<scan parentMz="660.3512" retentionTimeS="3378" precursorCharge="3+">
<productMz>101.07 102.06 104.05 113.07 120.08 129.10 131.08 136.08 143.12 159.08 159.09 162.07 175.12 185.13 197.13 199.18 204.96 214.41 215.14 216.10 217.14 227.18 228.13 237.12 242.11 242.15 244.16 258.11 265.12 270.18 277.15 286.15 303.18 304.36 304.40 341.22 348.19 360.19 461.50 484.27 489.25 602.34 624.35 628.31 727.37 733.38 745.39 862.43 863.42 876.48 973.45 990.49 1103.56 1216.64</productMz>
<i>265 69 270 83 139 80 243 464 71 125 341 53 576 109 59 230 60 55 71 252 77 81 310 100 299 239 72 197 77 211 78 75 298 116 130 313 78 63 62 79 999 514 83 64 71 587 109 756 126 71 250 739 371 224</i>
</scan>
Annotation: 175.12 -> y1 | 303.18 -> y2 | 489.25 -> y3 | 602.34 -> y4 | 733.38 -> y5 | 862.43 -> y6 | 990.49 -> y7 | 1103.56 -> y8 | 1216.64 -> y9 | 159.08 -> b2 | 876.48 -> b9 | 286.15 -> y2-NH3 | 973.45 -> y7-NH3 | 242.11 -> b3-H2O | 745.39 -> b8-H2O | 131.08 -> a2 | 185.13 -> LA internal | 199.18 -> LI-CO internal | 227.18 -> LI internal | 228.13 -> AGV internal | 237.12 -> TY-CO internal | 242.15 -> IQ internal | 258.11 -> QE internal | 265.12 -> TY internal | 270.18 -> GVL internal | 277.15 -> YL internal | 341.22 -> LAGV internal | 484.27 -> LIQE internal | 101.07 -> imm. Q | 102.06 -> imm. E | 104.05 -> imm. M | 136.08 -> imm. Y | 159.09 -> imm. W
Possible sequences:
* ASTYLAGVLIQEMIWQR | near certain
Modified residues: none | Elemental formula: C90H143N23O25S | Calculated monoisotopic mass: 1978.0346 Da | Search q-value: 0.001 | Precursor neutral mass: 1978.032 Da

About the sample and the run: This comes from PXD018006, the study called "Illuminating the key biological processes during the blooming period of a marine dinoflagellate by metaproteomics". Species of origin: Prorocentrum donghaiense. Sample conditions: material: cells (field phytoplankton); setting: coastal sea, dinoflagellate bloom area; extract: tryptic peptides, high-pH reversed-phase fraction. Proteolysis: trypsin. Mass spectrometer Q Exactive HF, fragmentation HCD.